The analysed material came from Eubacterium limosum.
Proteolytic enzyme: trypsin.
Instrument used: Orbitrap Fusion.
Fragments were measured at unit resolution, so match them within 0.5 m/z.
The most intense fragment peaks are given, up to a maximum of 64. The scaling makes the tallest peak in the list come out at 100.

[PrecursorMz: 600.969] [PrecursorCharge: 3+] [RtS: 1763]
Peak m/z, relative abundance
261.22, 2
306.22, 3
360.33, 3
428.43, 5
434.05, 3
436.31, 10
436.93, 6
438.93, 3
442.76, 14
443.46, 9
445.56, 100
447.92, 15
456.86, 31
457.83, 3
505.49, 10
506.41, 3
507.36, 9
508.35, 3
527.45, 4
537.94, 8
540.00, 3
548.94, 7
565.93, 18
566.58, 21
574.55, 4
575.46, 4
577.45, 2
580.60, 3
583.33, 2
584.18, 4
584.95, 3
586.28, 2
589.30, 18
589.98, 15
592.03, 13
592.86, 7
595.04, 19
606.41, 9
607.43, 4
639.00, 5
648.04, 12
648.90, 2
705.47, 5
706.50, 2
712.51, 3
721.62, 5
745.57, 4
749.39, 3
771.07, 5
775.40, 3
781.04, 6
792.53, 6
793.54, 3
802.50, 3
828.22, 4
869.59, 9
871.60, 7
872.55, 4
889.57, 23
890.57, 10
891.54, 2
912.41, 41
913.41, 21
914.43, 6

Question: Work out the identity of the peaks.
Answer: 261.22 [y2 +NK], 360.33 [y3 +V], 507.36 [y4 +F], 606.41 [y5 +V], 705.47 [y6 +V], 792.53 [y7 +S], 889.57 [y8 +P], 445.56 [y8++], 749.39 [b7], 912.41 [b8 +Y], 456.86 [b8++], 648.04 [b12++], 771.07 [b14++ +FV], 436.31 [y8-H2O++], 447.92 [b8-H2O++], 505.49 [b9++ or y13+++], 589.30 [y5-NH3 or b11-H2O++], 595.04 [parent-H2O+++], 508.35 [y4 M+1], 607.43 [y5 M+1], 706.50 [y6 M+1], 793.54 [y7 M+1], 890.57 [y8 M+1], 913.41 [b8 M+1]

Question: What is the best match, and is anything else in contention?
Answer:
- GDDRTFGYPSVVFVNK: 99%

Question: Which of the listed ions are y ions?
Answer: y2, y3, y4, y5, y6, y7 and y8.

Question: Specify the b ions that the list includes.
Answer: b7, b8, b12 and b14.